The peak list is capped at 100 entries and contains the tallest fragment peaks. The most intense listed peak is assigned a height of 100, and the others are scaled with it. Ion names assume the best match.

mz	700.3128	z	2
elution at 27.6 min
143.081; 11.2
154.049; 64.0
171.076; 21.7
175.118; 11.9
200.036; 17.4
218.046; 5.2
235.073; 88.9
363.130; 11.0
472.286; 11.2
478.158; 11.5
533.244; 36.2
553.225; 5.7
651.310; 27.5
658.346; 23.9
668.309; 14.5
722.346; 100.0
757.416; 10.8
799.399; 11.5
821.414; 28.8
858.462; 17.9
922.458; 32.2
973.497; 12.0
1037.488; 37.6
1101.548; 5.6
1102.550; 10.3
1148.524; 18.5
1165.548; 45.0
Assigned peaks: 175.118 is y1; 651.310 is y5; 722.346 is y6; 821.414 is y7; 922.458 is y8; 1037.488 is y9; 1165.548 is y10; 235.073 is b2; 363.130 is b3; 478.158 is b4; 472.286 is y4-CH4SO; 658.346 is y6-CH4SO; 757.416 is y7-CH4SO; 858.462 is y8-CH4SO; 1101.548 is y10-CH4SO; 1148.524 is y10-NH3; 171.076 is b2-CH4SO; 668.309 is precursor-CH4SO(2+)
Ranking: {"SM[Oxidation]QDTVADM[Oxidation]LTR": "confident"}
Formula: C54H94N16O23S2
Theoretical neutral mass: 1398.6119 Da
Precursor error: -0.6 ppm
Explained intensity: 75%
Observed mass: 1398.611 Da
Residues the ladder does not order: S1-M2, D8-T11

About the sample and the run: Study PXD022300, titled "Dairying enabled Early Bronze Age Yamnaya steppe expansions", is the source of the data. Recorded for this sample: organism: Homo sapiens; material: dental calculus (ancient). The proteins had been digested by trypsin. The mass spectrometer used for acquisition was Q Exactive HF.